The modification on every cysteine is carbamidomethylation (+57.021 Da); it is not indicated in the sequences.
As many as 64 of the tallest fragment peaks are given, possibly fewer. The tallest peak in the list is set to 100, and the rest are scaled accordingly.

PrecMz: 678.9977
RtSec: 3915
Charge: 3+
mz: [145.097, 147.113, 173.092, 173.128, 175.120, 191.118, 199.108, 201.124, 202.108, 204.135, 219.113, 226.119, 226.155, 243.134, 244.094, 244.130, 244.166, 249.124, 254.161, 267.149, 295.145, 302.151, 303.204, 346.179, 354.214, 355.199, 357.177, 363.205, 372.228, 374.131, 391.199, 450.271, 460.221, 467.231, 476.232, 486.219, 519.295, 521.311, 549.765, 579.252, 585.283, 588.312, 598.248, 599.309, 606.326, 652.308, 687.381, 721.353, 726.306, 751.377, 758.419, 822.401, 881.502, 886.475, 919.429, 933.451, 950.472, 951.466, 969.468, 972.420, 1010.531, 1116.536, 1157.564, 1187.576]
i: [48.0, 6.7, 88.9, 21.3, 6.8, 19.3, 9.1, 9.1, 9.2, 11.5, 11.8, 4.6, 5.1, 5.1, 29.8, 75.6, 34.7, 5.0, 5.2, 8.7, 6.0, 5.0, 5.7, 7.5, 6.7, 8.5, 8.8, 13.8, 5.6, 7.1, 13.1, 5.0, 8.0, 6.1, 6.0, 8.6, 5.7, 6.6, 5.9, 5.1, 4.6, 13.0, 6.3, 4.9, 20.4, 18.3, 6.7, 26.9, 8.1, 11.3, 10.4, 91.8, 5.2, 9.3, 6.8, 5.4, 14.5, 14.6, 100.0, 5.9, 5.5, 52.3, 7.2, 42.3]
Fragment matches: 175.12 -> y1; 652.31 -> y6; 751.38 -> y7; 950.47 -> y9; 244.09 -> b2; 357.18 -> b3; 486.22 -> b4; 599.31 -> b5; 972.42 -> b9; 588.31 -> y6-CH4SO; 687.38 -> y7-CH4SO; 758.42 -> y8-CH4SO; 886.48 -> y9-CH4SO; 933.45 -> y9-NH3; 467.23 -> y9-NH3^2+; 951.47 -> y18-H2O^2+; 226.12 -> TAA-H2O internal; 244.13 -> TAA internal; 374.13 -> SGND internal
Candidate: DQIELSGNDIQAVSM[Oxidation]TAAR, high, 99%
PTMs: oxidation on M15
Calculated mass: 2033.9688 Da
Share of listed intensity explained: 25%
Bonds covered: 9 of 18
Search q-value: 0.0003
From protein: Large ribosomal subunit protein uL6 alpha-beta domain-containing protein (Esi_0010_0136, D8LC26)
Protein positions: 138-156
Measured neutral mass: 2033.971 Da

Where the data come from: The sample material stems from Ectocarpus siliculosus. Sample conditions: strain: Ec32; material: histones from isolated nuclei; extract: acid-extracted histones, SDS-PAGE gel band, protease digest. Digestion of the proteins employed trypsin. Spectra from Q Exactive HF-X, fragmentation method HCD.